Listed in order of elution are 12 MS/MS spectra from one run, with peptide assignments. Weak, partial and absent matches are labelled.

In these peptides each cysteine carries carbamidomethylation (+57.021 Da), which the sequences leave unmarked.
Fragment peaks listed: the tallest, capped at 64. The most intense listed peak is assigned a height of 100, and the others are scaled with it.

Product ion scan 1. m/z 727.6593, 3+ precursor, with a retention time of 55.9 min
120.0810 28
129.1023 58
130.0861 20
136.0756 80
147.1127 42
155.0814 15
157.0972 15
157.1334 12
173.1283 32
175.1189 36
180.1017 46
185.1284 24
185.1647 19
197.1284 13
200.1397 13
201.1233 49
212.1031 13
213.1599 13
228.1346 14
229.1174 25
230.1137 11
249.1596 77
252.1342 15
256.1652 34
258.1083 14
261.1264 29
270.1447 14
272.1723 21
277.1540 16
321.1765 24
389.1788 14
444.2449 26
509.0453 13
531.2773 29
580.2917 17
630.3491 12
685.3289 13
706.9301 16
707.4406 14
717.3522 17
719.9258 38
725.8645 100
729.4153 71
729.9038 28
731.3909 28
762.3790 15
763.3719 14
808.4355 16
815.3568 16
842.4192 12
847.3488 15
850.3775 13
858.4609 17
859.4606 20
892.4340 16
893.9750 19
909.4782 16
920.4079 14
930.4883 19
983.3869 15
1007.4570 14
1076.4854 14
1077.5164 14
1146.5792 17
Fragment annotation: none made
ID: no reliable match
Observed mass: 2179.956 Da

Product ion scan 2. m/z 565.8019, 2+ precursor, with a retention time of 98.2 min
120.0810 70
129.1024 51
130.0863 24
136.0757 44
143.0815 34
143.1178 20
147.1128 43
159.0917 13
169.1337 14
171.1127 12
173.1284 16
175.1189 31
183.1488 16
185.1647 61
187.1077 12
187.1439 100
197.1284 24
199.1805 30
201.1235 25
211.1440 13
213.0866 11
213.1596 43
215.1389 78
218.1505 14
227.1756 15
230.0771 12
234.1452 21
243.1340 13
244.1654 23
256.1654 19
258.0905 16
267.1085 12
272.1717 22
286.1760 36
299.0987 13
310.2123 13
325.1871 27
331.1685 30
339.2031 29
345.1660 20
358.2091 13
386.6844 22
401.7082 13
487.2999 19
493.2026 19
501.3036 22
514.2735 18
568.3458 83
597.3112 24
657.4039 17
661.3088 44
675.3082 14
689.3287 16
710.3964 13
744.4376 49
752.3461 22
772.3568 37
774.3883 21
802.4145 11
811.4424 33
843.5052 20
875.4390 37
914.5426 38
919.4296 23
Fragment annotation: 175.1189: y1, 272.1717: y2, 514.2735: y4, 661.3088: y5, 774.3883: y6, 875.4390: y7, 143.0815: b1, 256.1654: b2, 597.3112: y5-CH4SO, 710.3964: y6-CH4SO, 811.4424: y7-CH4SO, 339.2031: b3-H2O
ID: [Carbamyl]-VITIM[Oxidation]QNPR (prob. 0.35); something unlisted (prob. 0.65)
Observed mass: 1129.589 Da

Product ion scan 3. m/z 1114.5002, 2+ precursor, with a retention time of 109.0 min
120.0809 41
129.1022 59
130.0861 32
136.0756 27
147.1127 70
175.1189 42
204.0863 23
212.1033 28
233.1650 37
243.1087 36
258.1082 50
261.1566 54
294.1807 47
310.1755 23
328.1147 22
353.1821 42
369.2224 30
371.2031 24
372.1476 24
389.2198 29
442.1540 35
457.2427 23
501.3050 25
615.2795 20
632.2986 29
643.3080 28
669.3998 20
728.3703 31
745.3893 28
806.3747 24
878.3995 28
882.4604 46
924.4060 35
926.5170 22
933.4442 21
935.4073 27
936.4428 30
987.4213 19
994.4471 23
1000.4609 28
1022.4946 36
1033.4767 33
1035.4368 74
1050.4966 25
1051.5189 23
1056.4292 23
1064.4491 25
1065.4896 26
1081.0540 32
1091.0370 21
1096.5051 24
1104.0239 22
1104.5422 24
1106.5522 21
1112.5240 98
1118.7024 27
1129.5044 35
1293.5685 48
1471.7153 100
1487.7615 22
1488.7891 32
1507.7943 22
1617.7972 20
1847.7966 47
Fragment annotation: 147.1127: y1, 294.1807: y2, 1000.4609: y8, 1129.5044: y9, 129.1022: y1-H2O, 130.0861: y1-NH3, 353.1821: b3-H2O, 120.0809: imm F
ID: ELQENQDEIENM[Oxidation]MNSIFK (prob. 0.50); ELQENQDEIENMM[Dioxidation]NAIFK (prob. 0.05); something unlisted (prob. 0.45)
Observed mass: 2226.986 Da

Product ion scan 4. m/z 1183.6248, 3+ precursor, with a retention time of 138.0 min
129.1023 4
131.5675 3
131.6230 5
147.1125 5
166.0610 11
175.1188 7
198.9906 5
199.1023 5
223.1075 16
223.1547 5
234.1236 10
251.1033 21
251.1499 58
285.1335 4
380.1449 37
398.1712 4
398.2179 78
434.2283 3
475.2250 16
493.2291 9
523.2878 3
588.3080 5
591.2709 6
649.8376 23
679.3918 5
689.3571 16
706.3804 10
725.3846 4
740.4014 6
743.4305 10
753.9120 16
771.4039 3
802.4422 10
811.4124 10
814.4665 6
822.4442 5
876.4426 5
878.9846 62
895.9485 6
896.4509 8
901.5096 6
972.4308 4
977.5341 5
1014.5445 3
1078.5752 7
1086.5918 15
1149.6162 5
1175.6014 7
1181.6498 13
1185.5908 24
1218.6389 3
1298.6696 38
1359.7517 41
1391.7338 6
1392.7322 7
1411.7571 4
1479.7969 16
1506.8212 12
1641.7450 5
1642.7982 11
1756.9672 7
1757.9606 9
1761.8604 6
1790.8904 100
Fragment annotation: 175.1188: y1, 1761.8604: y17, 398.2179: b8^2+, 1175.6014: b11, 588.3080: b11^2+, 1014.5445: b20^2+, 811.4124: y9-H2O, 1185.5908: y12-NH3
ID: AVPWAGGRPPWPVSGVLGSRVCGPLYSTSPAGPGR with an M+3 precursor (prob. 0.40); something unlisted (prob. 0.60)
Observed mass: 3547.853 Da (M+3 peak)

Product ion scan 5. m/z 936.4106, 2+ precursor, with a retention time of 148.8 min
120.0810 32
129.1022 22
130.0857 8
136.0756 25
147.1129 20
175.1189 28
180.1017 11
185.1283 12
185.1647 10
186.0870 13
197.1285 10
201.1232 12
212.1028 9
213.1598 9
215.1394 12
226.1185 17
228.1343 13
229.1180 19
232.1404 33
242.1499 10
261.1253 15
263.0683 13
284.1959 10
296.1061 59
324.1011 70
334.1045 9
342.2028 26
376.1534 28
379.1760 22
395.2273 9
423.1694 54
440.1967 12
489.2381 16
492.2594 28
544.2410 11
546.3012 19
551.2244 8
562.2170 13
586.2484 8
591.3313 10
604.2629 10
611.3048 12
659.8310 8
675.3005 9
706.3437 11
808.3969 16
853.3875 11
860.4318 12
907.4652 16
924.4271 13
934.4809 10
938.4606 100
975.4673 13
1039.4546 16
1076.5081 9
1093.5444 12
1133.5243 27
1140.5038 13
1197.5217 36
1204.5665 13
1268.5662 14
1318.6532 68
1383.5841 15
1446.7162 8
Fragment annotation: 175.1189: y1, 232.1404: y2, 853.3875: y7, 924.4271: y8, 1039.4546: y9, 1140.5038: y10, 1197.5217: y11, 1268.5662: y12, 1383.5841: y13, 229.1180: b2, 342.2028: b3, 489.2381: b4, 604.2629: b5, 675.3005: b6, 586.2484: b5-H2O, 611.3048: b6-CH4SO, 201.1232: a2, 334.1045: int. M[Oxidation]DA, 376.1534: int. DLM[Oxidation]
ID: LDLM[Oxidation]DAGTDAM[Dioxidation]DVLMGR (prob. 0.45); LDLM[Oxidation]DAGTDAMDVLM[Dioxidation]GR (prob. 0.40)
Observed mass: 1870.807 Da

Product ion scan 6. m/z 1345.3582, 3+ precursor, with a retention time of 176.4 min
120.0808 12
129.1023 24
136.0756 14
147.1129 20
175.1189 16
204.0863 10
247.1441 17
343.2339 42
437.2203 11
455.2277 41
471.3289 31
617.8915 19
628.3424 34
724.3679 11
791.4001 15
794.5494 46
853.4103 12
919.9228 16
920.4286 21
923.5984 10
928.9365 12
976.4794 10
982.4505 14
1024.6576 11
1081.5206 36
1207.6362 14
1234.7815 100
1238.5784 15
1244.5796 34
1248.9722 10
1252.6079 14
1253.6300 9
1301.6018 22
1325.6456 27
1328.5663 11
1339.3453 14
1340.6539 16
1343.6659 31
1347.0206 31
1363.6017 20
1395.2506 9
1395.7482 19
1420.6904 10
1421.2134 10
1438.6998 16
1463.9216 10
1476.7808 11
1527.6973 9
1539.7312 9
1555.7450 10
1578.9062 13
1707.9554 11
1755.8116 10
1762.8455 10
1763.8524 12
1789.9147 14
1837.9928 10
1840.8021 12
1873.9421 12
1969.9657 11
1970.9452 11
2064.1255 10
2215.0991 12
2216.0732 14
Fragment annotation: 147.1129: y1, 343.2339: y3, 471.3289: y4, 794.5494: y7, 923.5984: y8, 1234.7815: y11, 617.8915: y11^2+, 1578.9062: y14, 1707.9554: y15, 2064.1255: y18, 1395.2506: y25^2+, 1476.7808: y26^2+, 1789.9147: y32^2+, 455.2277: b3, 724.3679: b6, 853.4103: b7, 982.4505: b8, 1081.5206: b9, 1244.5796: b10, 1301.6018: b11, 1527.6973: b13, 1755.8116: b15, 928.9365: b16^2+, 1969.9657: b17, 1555.7450: b27^2+, 129.1023: y1-H2O, 437.2203: b3-H2O, 919.9228: b16-H2O^2+, 920.4286: b16-NH3^2+, 976.4794: b17-H2O^2+, 1339.3453: precursor-NH3^3+, 136.0756: imm Y, 1395.7482: y25^2+ isotope
ID: KYYPTAEEVYGPEVETIVQEEDTQPLTEPIIKPVK with an M+1 precursor (prob. 0.90)
PTMs: none | Observed mass: 4033.053 Da (M+1 peak)

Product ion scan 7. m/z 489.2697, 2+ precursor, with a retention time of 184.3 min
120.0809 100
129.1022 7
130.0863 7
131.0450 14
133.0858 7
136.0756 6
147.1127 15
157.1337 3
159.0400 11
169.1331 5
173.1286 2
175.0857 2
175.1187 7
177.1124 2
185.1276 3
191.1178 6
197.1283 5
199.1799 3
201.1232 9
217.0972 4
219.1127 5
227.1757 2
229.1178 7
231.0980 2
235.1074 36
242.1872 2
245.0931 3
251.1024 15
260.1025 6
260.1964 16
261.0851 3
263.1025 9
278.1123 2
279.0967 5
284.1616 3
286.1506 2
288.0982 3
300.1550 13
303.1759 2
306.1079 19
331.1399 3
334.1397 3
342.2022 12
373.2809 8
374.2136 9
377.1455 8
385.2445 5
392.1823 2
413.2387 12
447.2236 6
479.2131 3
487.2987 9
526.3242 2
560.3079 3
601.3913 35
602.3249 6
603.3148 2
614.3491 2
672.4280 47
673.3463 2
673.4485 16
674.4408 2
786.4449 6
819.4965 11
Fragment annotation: 147.1127: y1, 260.1964: y2, 373.2809: y3, 601.3913: y5, 672.4280: y6, 819.4965: y7, 159.0400: b1, 306.1079: b2, 377.1455: b3, 129.1022: y1-H2O, 130.0863: y1-NH3, 242.1872: y2-H2O, 288.0982: b2-H2O, 131.0450: a1, 278.1123: a2, 157.1337: int. AI-CO, 185.1276: int. AI, 191.1178: int. FA-CO, 199.1799: int. II-CO, 201.1232: int. ID-CO, 219.1127: int. FA, 227.1757: int. II, 229.1178: int. ID, 300.1550: int. AID, 342.2022: int. IDI, 413.2387: int. AIDI, 447.2236: int. FAID, 120.0809: imm F
ID: [Carbamyl]-DFAIDIIK (prob. 0.85); something unlisted (prob. 0.15)
PTMs: carbamylation on the N-terminus | Precursor error: +1.9 ppm | Observed mass: 976.525 Da

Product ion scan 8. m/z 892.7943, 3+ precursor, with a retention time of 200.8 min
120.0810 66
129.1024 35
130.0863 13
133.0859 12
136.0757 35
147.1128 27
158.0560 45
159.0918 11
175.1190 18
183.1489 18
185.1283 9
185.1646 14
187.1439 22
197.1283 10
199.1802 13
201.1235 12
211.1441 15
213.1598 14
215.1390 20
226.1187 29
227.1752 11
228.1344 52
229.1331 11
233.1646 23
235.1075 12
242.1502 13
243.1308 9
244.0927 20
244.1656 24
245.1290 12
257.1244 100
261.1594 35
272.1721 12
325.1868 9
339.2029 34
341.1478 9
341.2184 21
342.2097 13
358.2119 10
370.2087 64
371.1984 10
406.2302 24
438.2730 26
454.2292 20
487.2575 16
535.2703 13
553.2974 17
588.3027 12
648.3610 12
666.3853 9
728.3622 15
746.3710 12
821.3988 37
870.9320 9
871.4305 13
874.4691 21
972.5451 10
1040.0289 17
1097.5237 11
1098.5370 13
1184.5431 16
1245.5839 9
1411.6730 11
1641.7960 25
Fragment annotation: 147.1128: y1, 1641.7960: y17, 821.3988: y17^2+, 870.9320: y18^2+, 1040.0289: y21^2+, 158.0560: b1, 257.1244: b2, 370.2087: b3, 129.1024: y1-H2O, 130.0863: y1-NH3, 535.2703: y10-NH3^2+, 342.2097: a3, 242.1502: int. AVA, 339.2029: int. PQL, 341.1478: int. DPQ, 341.2184: int. QLV, 438.2730: int. PQLV, 454.2292: int. LDPQ, 871.4305: y18^2+ isotope
ID: [Carbamyl]-NVLLDPQLVPGGGASEM[Oxidation]AVAHALTEK (prob. 0.35); something unlisted (prob. 0.65)
Observed mass: 2675.361 Da

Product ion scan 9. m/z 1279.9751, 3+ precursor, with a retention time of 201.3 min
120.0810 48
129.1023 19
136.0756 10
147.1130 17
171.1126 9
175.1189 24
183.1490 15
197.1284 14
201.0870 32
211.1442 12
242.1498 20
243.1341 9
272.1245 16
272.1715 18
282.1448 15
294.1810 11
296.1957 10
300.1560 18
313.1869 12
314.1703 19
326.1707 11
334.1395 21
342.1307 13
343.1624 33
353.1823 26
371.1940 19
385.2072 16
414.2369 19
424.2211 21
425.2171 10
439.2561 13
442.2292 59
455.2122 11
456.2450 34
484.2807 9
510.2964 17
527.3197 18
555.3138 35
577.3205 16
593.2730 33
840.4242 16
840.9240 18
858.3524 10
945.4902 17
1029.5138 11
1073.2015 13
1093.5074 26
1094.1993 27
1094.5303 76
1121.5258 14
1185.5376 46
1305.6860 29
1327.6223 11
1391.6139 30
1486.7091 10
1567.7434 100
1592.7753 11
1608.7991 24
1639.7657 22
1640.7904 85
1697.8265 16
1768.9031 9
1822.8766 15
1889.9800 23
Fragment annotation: 175.1189: y1, 840.4242: y14^2+, 1889.9800: y16, 945.4902: y16^2+, 1640.7904: y29^2+, 201.0870: b2, 300.1560: b3, 371.1940: b4, 442.2292: b5, 555.3138: b6, 282.1448: b3-H2O, 353.1823: b4-H2O, 424.2211: b5-H2O, 1608.7991: b16-H2O, 414.2369: a5, 527.3197: a6, 242.1498: int. AVA, 313.1869: int. AVAA, 326.1707: int. DPL, 120.0810: imm F, 136.0756: imm Y, 840.9240: y14^2+ isotope
ID: EAVAALPPDVTTQSVM[Oxidation]GFDPLPPSDTIYSYVRPER with an M+3 precursor (prob. 0.50); EAVAALPPDVTTQ[Deamidated]SVM[Oxidation]GFDPLPPSDTIYSYVRPER with an M+2 precursor (prob. 0.05); something unlisted (prob. 0.45)
Observed mass: 3836.903 Da (M+3 peak)

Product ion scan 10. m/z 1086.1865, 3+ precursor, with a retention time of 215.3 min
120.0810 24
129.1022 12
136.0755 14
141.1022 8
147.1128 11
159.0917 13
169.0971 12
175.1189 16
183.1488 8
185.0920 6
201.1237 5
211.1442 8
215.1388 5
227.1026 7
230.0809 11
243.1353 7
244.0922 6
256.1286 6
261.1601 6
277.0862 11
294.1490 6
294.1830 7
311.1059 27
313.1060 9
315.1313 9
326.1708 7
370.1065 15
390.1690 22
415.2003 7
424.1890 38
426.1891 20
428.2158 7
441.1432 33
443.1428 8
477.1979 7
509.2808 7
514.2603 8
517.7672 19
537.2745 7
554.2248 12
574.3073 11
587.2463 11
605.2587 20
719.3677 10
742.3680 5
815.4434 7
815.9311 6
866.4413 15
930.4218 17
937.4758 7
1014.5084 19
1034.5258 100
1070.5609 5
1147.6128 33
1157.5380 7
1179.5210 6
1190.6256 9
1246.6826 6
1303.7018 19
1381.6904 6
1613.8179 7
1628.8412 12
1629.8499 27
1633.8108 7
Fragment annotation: 175.1189: y1, 719.3677: y6, 866.4413: y7, 937.4758: y8, 1034.5258: y9, 517.7672: y9^2+, 1147.6128: y10, 574.3073: y10^2+, 1246.6826: y11, 1303.7018: y12, 277.0862: b2, 390.1690: b3, 477.1979: b4, 605.2587: b5, 930.4218: b8, 514.2603: y4-NH3, 326.1708: b3-CH4SO, 587.2463: b5-H2O, 141.1022: int. PA-CO, 169.0971: int. PA, 183.1488: int. LP-CO, 201.1237: int. LS, 211.1442: int. LP, 215.1388: int. EL-CO, 227.1026: int. PE, 243.1353: int. EL, 120.0810: imm F
ID: M[Oxidation]ELSQPEVSEDFEEDGLGVLPAFTSNLER with an M+2 precursor (prob. 0.90)
PTMs: oxidation on M1 | Observed mass: 3255.538 Da (M+2 peak)

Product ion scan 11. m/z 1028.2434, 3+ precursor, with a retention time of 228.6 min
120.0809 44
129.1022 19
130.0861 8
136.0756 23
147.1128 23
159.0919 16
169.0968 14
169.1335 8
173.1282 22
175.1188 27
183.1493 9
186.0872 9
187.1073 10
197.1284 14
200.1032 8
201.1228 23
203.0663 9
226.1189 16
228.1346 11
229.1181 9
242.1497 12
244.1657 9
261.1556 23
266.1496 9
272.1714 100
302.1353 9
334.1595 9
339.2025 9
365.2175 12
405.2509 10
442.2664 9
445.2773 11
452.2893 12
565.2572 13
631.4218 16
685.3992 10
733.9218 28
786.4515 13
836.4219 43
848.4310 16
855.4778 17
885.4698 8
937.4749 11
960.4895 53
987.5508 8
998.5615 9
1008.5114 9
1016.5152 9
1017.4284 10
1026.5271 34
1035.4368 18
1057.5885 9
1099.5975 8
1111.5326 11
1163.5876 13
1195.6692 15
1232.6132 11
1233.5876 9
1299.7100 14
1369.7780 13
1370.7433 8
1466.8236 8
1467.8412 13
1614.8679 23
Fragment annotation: 175.1188: y1, 272.1714: y2, 836.4219: y8, 1369.7780: y13, 685.3992: y13^2+, 1466.8236: y14, 733.9218: y14^2+, 226.1189: b3, 339.2025: b4, 452.2893: b5, 1299.7100: b13, 1614.8679: b16, 405.2509: int. LPPP, 565.2572: int. PPPTGD, 120.0809: imm F
ID: GPALLPPPPQM[Oxidation]LAPAFPPPLLLPPPTGDPR with an M+2 precursor (prob. 0.85); something unlisted (prob. 0.15)
PTMs: oxidation on M11 | Observed mass: 3081.708 Da (M+2 peak)

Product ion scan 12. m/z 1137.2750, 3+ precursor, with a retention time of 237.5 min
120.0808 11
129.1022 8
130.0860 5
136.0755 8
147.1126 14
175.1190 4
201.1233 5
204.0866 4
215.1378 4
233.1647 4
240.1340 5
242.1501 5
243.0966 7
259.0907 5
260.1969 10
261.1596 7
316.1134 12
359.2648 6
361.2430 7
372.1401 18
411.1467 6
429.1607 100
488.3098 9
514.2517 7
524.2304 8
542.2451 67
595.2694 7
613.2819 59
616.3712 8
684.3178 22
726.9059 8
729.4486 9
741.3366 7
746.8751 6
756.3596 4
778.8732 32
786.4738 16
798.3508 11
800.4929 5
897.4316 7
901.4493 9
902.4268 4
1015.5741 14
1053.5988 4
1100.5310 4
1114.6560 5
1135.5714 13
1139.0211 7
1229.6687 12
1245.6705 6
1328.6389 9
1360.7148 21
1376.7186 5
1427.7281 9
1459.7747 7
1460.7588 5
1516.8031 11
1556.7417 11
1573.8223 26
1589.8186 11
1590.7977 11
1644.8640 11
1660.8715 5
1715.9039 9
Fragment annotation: 147.1126: y1, 901.4493: y9, 1556.7417: y15, 778.8732: y15^2+, 1053.5988: b11, 129.1022: y1-H2O, 130.0860: y1-NH3, 746.8751: y15-CH4SO^2+, 120.0808: imm F
ID: LGLAEQSVLAALSQAVSLTPPGQEFPPAM[Oxidation]VDAGK with an M+1 precursor (prob. 0.45); VTVTSLAGQRPPEVEGTSPEEHRLIPRTPGAK (prob. 0.15); something unlisted (prob. 0.40)
Observed mass: 3408.803 Da (M+1 peak)

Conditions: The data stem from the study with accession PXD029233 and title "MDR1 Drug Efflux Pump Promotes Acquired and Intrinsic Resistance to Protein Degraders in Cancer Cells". Sampled organism(s): Homo sapiens. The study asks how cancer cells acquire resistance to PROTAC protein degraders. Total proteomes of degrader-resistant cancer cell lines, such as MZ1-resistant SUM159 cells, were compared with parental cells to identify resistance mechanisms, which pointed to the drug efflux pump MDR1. Sample conditions: strain: SUM159; material: cancer cells; resistance: MZ1-resistant; extract: total proteome. The protein sample was treated with trypsin for digestion. Fragmentation technique: HCD.